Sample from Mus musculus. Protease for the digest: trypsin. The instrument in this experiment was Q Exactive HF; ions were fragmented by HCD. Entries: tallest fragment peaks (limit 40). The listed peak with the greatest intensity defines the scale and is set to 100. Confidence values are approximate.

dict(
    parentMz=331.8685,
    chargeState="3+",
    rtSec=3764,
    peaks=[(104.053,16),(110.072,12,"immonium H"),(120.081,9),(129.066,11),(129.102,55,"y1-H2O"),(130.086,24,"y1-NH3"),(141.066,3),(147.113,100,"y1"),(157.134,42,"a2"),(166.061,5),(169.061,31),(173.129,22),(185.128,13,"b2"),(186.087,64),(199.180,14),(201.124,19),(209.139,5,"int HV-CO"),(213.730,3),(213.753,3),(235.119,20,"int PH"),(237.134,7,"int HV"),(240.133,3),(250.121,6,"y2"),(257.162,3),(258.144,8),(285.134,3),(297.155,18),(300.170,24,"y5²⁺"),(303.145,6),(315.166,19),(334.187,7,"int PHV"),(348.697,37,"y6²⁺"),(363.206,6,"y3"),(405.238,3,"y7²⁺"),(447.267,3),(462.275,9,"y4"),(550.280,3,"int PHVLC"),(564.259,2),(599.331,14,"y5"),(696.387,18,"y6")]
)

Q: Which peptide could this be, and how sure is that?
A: ALLPHVLCK [almost certain]